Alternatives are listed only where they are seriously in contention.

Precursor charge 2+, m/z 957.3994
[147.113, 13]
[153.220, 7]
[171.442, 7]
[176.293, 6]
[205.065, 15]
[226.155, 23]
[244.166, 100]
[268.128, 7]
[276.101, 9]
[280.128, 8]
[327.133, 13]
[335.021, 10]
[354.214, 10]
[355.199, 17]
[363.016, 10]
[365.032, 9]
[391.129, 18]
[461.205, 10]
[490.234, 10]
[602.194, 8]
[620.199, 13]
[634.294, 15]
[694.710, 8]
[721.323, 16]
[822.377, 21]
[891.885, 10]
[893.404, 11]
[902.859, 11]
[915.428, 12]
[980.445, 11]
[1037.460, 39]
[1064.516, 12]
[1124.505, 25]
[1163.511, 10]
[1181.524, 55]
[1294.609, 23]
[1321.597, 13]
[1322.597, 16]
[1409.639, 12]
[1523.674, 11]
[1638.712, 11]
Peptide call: M(ox)GADGGDLGSGSATSGSGSGNR
Assignment confidence: 99%
Chemical formula: C70H116N26O35S; Precursor error: +1.3 ppm; Intensity explained: 52%; Bond coverage: 14 of 21; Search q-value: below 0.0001; Precursor neutral mass: 1912.784 Da; Stretches of unproven order: M1-G2, G16-S17, G18-R22
Peak identities: b(2)+ 205.065, b(3)+ 276.101, b(4)-CH4SO+ 327.133, b(4)+ 391.129, y(5)+ 490.234, b(7)-H2O+ 602.194, b(7)+ 620.199, y(7)+ 634.294, y(8)+ 721.323, y(9)+ 822.377, y(10)+ 893.404, y(11)+ 980.445, y(12)+ 1037.460, y(13)+ 1124.505, y(14)-H2O+ 1163.511, y(14)+ 1181.524, y(15)+ 1294.609, y(16)+ 1409.639, y(18)+ 1523.674, y(19)+ 1638.712

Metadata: The sample was prepared from Arabidopsis thaliana. The study asks which proteins are near the Arabidopsis FRIENDLY (FMT) protein during translation, using TurboID proximity labelling. Seedlings expressing Turbo-FMT or the Turbo-YFP control were labelled with biotin, with or without prior cycloheximide to block translation. Biotinylated proteins were purified and identified by LC-MS/MS. Conditions of this sample: material: seedlings; time: 8 days growth, 6 h biotin labelling; medium: liquid medium; extract: streptavidin-purified biotinylated proteins, on-bead trypsin digest. The digest was prepared with trypsin. The peptides were measured on Q Exactive Plus.